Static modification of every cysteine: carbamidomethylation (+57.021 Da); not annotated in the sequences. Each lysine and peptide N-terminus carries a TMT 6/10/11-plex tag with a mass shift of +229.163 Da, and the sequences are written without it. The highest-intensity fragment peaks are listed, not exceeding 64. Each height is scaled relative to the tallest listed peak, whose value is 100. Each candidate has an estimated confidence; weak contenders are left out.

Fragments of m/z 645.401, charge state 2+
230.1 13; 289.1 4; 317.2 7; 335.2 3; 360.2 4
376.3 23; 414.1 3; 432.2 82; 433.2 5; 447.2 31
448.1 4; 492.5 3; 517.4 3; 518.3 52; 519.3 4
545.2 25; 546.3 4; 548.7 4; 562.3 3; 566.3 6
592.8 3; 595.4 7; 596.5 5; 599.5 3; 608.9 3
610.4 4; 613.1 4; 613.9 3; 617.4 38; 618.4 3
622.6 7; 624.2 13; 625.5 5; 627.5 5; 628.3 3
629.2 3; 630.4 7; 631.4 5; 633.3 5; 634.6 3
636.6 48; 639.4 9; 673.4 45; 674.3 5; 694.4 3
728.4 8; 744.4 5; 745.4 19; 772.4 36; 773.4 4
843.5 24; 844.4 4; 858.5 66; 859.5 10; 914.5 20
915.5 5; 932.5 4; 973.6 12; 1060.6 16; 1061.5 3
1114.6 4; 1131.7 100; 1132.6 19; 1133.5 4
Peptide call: SDLQVAAK
Match confidence: near certain, 99%
PTMs: only the fixed ones; Explained intensity: 68%; Bond coverage: 7 of 7; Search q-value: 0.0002; Protein: Formimidoyltransferase-cyclodeaminase (FTCD, O95954); Protein's organism: Homo sapiens; Measured neutral mass: 1288.787 Da
Ion assignments:
289.1	a1
317.2	b1
376.3	y1
432.2	b2
433.2	b2 M+1
447.2	y2
448.1	y2 M+1
517.4	a3
518.3	y3
519.3	y3 M+1
545.2	b3
546.3	b3 M+1
617.4	y4
618.4	y4 M+1
636.6	precursor-H2O++
673.4	b4
674.3	b4 M+1
728.4	y5-NH3
744.4	a5
745.4	y5
772.4	b5
773.4	b5 M+1
843.5	b6
844.4	b6 M+1
858.5	y6
859.5	y6 M+1
914.5	b7
915.5	b7 M+1
973.6	y7

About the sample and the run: Species of origin: Homo sapiens. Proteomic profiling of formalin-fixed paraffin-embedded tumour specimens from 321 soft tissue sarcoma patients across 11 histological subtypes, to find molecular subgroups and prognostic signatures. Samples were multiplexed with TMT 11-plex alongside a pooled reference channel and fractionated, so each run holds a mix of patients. Experimental condition: material: formalin-fixed paraffin-embedded tumour tissue; clinical group: soft tissue sarcoma; mixed: 10 sarcoma patient samples plus pooled reference; fraction: high-pH fraction 05. Digestion was done with trypsin. Fragmentation: CID; instrument: Orbitrap Fusion Lumos. Fragment tolerance: 0.5 m/z.